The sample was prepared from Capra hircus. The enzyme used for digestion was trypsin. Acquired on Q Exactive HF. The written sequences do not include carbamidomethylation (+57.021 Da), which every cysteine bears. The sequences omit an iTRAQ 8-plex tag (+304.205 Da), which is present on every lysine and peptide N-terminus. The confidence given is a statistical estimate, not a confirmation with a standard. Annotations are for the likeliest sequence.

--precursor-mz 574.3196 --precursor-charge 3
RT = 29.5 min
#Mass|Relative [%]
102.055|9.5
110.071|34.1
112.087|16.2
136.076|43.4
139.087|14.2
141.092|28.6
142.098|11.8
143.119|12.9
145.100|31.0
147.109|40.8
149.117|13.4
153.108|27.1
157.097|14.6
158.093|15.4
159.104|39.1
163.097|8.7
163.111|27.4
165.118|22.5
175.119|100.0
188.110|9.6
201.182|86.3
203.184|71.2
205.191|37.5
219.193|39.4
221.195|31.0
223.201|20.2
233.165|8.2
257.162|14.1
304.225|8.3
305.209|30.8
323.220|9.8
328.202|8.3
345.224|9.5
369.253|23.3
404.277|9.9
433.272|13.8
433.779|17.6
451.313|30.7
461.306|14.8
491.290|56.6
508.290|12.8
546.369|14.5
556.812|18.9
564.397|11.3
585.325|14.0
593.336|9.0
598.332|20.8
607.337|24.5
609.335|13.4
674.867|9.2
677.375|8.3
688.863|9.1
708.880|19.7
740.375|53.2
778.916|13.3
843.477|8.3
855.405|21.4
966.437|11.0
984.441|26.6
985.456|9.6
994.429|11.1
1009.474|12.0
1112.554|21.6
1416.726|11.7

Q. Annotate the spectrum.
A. y1 = 175.12, y3 = 345.22, y4 = 508.29, y5 = 609.34, y6 = 740.38, y7 = 855.41, y8 = 984.44, b1^2 = 369.25, b2^2 = 433.78, b3^2 = 491.29, b4^2 = 556.81, b5^2 = 607.34, b6^2 = 688.86, y1-17 = 158.09, y2-17 = 257.16, y3-17 = 328.20, y8-18 = 966.44, b5-18^2 = 598.33, imm E = 102.06, imm R-17 = 112.09, imm Y = 136.08, intact tag = 305.21

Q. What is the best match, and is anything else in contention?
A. KEDMTYAVR
Confidence: very strong
Not ruled out: nothing close

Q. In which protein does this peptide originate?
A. Serine/arginine-rich splicing factor 1 (A0A8C2R7S0), residues 203 to 211; number of other genes with the same peptide: 1.

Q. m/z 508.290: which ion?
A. m/z 508.290, ion y4, the last 4 residues (YAVR), charge 1+.